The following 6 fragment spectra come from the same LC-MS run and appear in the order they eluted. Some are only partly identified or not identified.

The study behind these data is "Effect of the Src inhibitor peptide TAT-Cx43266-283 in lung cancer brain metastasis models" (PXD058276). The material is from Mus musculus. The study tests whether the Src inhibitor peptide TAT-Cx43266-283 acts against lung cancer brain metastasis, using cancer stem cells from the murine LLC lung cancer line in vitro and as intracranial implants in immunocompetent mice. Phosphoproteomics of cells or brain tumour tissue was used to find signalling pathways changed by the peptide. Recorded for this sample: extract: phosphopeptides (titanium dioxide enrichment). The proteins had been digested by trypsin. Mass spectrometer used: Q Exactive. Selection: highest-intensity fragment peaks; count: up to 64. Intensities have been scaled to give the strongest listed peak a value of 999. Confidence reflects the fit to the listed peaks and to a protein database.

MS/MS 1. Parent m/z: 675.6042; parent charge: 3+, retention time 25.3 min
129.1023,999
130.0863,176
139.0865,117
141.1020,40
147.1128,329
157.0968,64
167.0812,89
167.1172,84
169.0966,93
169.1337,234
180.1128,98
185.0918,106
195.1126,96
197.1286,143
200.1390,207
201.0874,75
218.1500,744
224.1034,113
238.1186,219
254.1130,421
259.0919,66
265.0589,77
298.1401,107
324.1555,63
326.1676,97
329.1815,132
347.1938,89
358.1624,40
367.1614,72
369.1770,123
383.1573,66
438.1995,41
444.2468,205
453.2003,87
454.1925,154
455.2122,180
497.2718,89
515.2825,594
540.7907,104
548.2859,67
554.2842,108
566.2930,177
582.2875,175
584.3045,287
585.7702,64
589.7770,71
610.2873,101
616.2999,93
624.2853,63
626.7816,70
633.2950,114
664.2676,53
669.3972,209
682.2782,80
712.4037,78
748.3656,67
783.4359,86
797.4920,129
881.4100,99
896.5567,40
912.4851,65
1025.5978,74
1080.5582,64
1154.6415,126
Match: S(+79.97)PSEAKS(+79.97)PAEAKS(+79.97)PAEAK
Assignment confidence: moderate, 75%
Could also be: SPS(+79.97)EAKS(+79.97)PAEAKS(+79.97)PAEAK, very weak, 25%
Localization is not certain.
Taxon: Mus musculus
Fragment ions (top candidate):
129.10	y_1-H2O+
130.09	y_1-NH3+
141.10	internal PA-CO
147.11	y_1+
157.10	internal PS-CO
167.08	b_2-H3PO4+
169.10	internal PA
185.09	internal PS
200.14	y_2-H2O+
201.09	internal EA
218.15	y_2+
254.11	b_3-H3PO4+
265.06	b_2+
298.14	internal PAE
329.18	y_3-H2O+
347.19	y_3+
369.18	internal PAEA
383.16	b_4-H3PO4+
454.19	b_5-H3PO4+
497.27	y_5-H2O+
515.28	y_5+
540.79	y_11-H3PO4++
582.29	b_6-H3PO4+
584.30	y_6-H3PO4+
589.78	y_11++
624.29	y_12-H3PO4++
664.27	y_6-H2O+
682.28	y_6+
712.40	y_7-H3PO4+
783.44	y_8-H3PO4+
881.41	y_8+
912.49	y_9-H3PO4+

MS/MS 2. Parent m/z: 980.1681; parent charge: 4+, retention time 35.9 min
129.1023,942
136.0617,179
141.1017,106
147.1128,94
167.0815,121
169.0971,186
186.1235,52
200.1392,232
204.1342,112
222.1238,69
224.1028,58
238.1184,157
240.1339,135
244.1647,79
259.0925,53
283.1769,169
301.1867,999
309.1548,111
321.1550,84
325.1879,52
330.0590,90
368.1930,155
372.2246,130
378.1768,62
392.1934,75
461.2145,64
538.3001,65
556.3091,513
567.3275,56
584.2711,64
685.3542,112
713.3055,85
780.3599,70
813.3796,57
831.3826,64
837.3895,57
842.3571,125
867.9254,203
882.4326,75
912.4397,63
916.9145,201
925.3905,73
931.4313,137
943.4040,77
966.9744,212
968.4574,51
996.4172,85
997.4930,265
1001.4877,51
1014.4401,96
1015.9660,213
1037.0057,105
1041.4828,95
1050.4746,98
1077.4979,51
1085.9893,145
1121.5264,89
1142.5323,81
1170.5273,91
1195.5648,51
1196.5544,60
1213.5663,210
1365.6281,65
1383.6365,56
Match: AKPAAQSEEETATS(+79.97)PAAS(+79.97)PTPQSAERS(+79.97)PSQEPSAPGK
Assignment confidence: moderate, 75%
Could also be: AKPAAQSEEETATS(+79.97)PAAS(+79.97)PTPQS(+79.97)AERSPSQEPSAPGK, very weak, 15%
Localization is not certain.
Taxon: Mus musculus
Fragment ions (top candidate):
129.10	y_1-H2O+
141.10	internal PA-CO
147.11	y_1+
169.10	internal PA
186.12	y_2-H2O+
200.14	b_2+
204.13	y_2+
240.13	internal PAA
259.09	internal EE
283.18	y_3-H2O+
301.19	y_3+
368.19	internal PAAQ
372.22	y_4+
538.30	y_6-H2O+
556.31	y_6+
567.33	b_6+
584.27	internal PAAQSE
685.35	y_7+
867.93	y_17-H3PO4++
882.43	y_9-H2O+
912.44	b_9+
916.91	y_17++
966.97	y_19-H3PO4++
997.49	y_10+
1015.97	y_19++
1041.48	b_10+
1050.47	y_20-H3PO4++
1085.99	y_21-H3PO4++
1142.53	b_11+
1195.56	b_12-H2O+
1196.55	b_12-NH3+
1213.57	b_12+
1383.64	b_14-H3PO4+

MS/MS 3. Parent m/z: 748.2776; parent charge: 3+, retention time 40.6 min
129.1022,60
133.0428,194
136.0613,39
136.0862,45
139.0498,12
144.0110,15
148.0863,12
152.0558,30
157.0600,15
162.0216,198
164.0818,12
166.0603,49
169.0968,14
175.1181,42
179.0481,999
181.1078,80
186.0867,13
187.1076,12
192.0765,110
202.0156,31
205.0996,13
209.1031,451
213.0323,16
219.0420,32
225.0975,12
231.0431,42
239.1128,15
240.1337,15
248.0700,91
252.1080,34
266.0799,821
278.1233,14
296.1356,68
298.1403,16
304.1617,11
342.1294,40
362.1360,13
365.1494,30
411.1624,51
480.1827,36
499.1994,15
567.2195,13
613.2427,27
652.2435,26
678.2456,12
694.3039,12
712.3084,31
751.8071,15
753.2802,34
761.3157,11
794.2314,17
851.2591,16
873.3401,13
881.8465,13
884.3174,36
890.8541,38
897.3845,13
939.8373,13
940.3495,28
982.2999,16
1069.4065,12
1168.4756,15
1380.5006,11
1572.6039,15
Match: AHSDS(+79.97)SEGMGQVNHTMEVSC(+57.02)
Assignment confidence: moderate, 65%
Could also be: AHSDSS(+79.97)EGMGQVNHTMEVSC(+57.02), very weak, 35%
Localization is not certain.
Taxon: Mus musculus
Fragment ions (top candidate):
133.04	imm C(cam)
169.10	internal VS-H2O
179.05	y_1+
181.11	a_2+
186.09	internal GQ
187.11	internal VS
209.10	b_2+
225.10	internal HS
239.11	internal HT
248.07	y_2-H2O+
252.11	internal NH
266.08	y_2+
278.12	b_3-H2O+
296.14	b_3+
362.14	internal TME
365.15	y_3+
411.16	b_4+
480.18	b_5-H3PO4+
499.20	internal HTME
567.22	b_6-H3PO4+
753.28	b_8-H3PO4+
794.23	b_7+
851.26	b_8+
884.32	b_9-H3PO4+
890.85	b_17-H3PO4++
939.84	b_17++
982.30	b_9+
1069.41	b_11-H3PO4+
1168.48	b_12-H3PO4+
1380.50	b_13+

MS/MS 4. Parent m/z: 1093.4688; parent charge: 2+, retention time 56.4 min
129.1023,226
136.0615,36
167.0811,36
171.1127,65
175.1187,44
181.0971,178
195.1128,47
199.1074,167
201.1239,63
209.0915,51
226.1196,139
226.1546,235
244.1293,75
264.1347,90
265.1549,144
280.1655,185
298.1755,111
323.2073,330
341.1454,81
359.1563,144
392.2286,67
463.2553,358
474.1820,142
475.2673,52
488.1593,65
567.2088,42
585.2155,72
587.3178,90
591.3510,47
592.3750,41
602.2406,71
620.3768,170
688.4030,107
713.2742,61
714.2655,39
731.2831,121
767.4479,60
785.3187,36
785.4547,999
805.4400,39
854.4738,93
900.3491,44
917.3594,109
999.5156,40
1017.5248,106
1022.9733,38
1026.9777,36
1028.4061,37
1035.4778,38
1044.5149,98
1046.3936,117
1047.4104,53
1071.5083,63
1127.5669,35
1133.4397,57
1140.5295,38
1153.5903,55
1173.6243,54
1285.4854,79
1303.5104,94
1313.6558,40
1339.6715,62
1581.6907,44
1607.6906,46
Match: DKDDQEWESTS(+79.97)PPKPTVF
Assignment confidence: very strong, 98%
Modifications: phosphorylation on S11
Theoretical neutral mass: 2184.9253 Da
Mass error: -1.0 ppm
Taxon: Mus musculus
Residues the ladder does not order: D1-K2, T10-S11, P15-T16, V17-F18
Fragment ions:
171.11	internal PT-CO
181.10	internal PT-H2O
195.11	internal PP
199.11	internal PT
201.12	internal TV
226.12	b_2-H2O+
226.15	internal PK
244.13	b_2+
265.15	y_2+
280.17	internal PTV-H2O
298.18	internal PTV
323.21	internal PPK
341.15	b_3-H2O+
359.16	b_3+
463.26	y_4+
474.18	b_4+
488.16	internal DDQE
585.22	b_5-NH3+
591.35	y_5+
602.24	b_5+
620.38	internal PPKPTV
688.40	y_6+
713.27	b_6-H2O+
731.28	b_6+
767.45	y_7-H2O+
785.45	y_7+
854.47	y_8-H3PO4+
917.36	b_7+
1133.44	b_9+
1140.53	y_10+
1303.51	b_11-H3PO4+

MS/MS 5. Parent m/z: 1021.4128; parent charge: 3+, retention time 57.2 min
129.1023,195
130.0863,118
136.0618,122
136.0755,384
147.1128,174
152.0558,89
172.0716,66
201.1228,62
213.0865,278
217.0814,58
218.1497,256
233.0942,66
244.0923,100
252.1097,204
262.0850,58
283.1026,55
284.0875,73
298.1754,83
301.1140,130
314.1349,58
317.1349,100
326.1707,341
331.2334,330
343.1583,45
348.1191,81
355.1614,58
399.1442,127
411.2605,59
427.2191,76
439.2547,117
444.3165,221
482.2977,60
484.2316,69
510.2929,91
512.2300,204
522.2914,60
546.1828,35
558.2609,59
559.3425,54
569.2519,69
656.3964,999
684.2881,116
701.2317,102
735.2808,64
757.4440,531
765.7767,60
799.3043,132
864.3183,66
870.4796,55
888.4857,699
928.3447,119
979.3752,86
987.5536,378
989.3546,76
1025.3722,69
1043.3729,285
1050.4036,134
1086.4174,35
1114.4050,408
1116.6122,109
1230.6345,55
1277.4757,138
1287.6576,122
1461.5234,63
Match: HNM(+15.99)IGDDEDAYSDS(+79.97)EGNEVMTPDILAK
Assignment confidence: weak, 50%
Could also be: HNM(+15.99)IGDDEDAYS(+79.97)DSEGNEVMTPDILAK, weak, 50%
Localization is not certain.
Fragment ions (top candidate):
129.10	y_1-H2O+
130.09	y_1-NH3+
136.08	imm Y
147.11	y_1+
172.07	internal GN
201.12	y_2-NH3+
213.09	internal PD
218.15	y_2+
233.09	internal MT
244.09	internal NE
252.11	b_2+
262.09	internal NM(+15.99)
283.10	internal EGN-H2O
301.11	internal EGN
314.13	internal TPD
326.17	internal PDI
331.23	y_3+
343.16	internal NEV
399.14	b_3+
427.22	internal TPDI
439.25	internal PDIL
444.32	y_4+
484.23	a_4+
510.29	internal PDILA
512.23	b_4+
559.34	y_5+
569.25	b_5+
656.40	y_6+
757.44	y_7+
799.30	b_7+
870.48	y_8-H2O+
888.49	y_8+
928.34	b_8+
979.38	b_9-CH4SO+
987.55	y_9+
989.35	b_18-H3PO4++
1025.37	b_9-H2O+
1043.37	b_9+
1086.42	a_10+
1114.41	b_10+
1230.63	y_11+
1277.48	b_11+
1287.66	y_12+
1461.52	b_13-H2O+

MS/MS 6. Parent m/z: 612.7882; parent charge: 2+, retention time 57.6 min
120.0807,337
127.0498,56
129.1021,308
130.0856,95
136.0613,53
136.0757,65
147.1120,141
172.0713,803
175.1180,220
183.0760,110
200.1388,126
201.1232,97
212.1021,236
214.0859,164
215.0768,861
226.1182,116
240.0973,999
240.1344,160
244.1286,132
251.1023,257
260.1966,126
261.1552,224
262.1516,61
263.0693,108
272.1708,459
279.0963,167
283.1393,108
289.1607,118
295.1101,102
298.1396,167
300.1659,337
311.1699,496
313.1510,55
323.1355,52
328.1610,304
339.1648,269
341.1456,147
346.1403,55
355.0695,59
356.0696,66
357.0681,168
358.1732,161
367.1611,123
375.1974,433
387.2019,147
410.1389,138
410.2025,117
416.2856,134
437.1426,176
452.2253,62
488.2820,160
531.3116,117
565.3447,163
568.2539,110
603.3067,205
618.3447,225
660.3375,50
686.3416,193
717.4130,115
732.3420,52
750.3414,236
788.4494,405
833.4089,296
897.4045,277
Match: (+43.01)-GNLFM(+15.99)DINNK
Assignment confidence: strong, 85%
Modifications: carbamylation on the N-terminus and oxidation on M5
Theoretical neutral mass: 1223.5605 Da
Mass error: +1.1 ppm
Taxon: Mus musculus
Residues the ladder does not order: G1-N2
Fragment ions:
120.08	imm F
129.10	y_1-H2O+
130.09	y_1-NH3+
147.11	y_1+
215.08	b_2+
244.13	y_2-NH3+
261.16	y_2+
300.17	a_3+
328.16	b_3+
358.17	y_3-NH3+
367.16	y_6-NH3++
375.20	y_3+
410.14	internal FM(+15.99)D
488.28	y_4+
603.31	y_5+
686.34	y_6-CH4SO+
750.34	y_6+
833.41	y_7-CH4SO+
897.40	y_7+